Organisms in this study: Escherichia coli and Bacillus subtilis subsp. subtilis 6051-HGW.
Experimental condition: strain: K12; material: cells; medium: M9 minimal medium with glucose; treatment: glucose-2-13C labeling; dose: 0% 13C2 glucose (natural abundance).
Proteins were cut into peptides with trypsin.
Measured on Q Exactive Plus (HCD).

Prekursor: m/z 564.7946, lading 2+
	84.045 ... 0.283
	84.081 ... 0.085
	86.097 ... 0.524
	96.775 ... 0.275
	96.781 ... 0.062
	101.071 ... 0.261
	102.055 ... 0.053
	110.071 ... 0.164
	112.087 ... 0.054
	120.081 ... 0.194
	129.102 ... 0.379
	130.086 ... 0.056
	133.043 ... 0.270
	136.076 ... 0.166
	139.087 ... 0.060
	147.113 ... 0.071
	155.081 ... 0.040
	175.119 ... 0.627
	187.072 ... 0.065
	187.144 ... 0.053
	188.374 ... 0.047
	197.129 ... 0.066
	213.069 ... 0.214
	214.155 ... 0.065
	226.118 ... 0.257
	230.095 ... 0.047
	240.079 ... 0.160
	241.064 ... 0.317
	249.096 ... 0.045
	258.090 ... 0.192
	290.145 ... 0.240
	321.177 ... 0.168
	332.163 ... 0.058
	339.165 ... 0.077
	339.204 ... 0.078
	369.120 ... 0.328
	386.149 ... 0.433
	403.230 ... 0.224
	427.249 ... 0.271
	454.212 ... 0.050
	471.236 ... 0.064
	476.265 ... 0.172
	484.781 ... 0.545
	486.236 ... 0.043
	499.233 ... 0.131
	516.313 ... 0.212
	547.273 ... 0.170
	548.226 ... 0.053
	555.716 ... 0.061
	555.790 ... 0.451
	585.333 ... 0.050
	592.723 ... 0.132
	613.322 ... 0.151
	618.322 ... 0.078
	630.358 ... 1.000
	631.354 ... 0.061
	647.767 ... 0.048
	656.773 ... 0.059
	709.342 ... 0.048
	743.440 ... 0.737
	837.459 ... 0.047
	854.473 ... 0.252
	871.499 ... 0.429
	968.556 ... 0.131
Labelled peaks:
y1 +R 175.119
y2 +D 290.145
y3 +I 403.230
y4 +L 516.313
y5 +N 630.358
y6 +I 743.440
y7 +Q 871.499
y8 +P 968.556
y8++ 484.781
b2 +C[Carbamidomethyl]P 258.090
b3 +Q 386.149
b4 +I 499.233
y7-NH3 854.473
y7-H2O++ 427.249
y8-NH3++ 476.265
b2-H2O 240.079
b3-NH3 369.120
a1 133.043
a2 230.095
a4 471.236
prec-H2O++ 555.790
internal-PQ 226.118
internal-PQI 339.204
imm Q-NH3 84.045
imm L/I 86.097
imm Q 101.071
imm R-NH3 112.087
Candidate sequences:
* C[Carbamidomethyl]PQINLIDR - 0.99
Formula: C47H81N15O15S; Intensity explained: 69%; Species: Escherichia coli; Observed mass: 1127.575 Da